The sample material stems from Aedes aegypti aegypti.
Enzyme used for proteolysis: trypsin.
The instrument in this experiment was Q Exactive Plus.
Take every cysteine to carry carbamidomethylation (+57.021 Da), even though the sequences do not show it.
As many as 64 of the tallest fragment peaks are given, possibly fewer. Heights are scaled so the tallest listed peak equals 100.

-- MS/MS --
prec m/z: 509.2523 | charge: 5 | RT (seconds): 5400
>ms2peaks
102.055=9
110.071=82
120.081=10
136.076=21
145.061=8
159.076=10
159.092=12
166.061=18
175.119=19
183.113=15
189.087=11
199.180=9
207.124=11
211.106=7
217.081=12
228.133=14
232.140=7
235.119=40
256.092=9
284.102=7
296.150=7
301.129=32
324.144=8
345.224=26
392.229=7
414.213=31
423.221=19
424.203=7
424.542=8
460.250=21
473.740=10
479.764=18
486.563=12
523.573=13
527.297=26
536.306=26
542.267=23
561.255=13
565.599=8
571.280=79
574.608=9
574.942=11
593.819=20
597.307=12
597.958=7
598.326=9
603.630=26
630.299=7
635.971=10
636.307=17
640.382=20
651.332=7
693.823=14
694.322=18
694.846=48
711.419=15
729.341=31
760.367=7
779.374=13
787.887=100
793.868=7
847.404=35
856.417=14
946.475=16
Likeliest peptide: YHLLLATGSEADSTHVSYHDIGR
Probability correct: 0.99
Other contenders: none
Mass error: +0.1 ppm; Cleavages seen: 18 of 22; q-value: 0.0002; Residues the ladder does not order: Y1-H2, T7-S9, S13-T14
Peak labels: 102.055 (immonium E); 110.071 (immonium H); 136.076 (immonium Y); 145.061 (int(GS)); 159.076 (int(TG)); 175.119 (y1); 189.087 (int(ST)); 217.081 (int(SE)); 232.140 (y2); 301.129 (b2); 345.224 (y3); 414.213 (b3); 424.203 (y7(2+)); 424.542 (y11(3+)); 460.250 (y4); 473.740 (y8(2+)); 486.563 (y13(3+)); 527.297 (b4); 542.267 (y9(2+)); 597.307 (y5); 640.382 (b5); 693.823 (y12(2+)); 694.322 (y12(2+) M+1); 711.419 (b6); 729.341 (y13(2+)); 760.367 (y6); 793.868 (y14(2+)); 847.404 (y7); 946.475 (y8)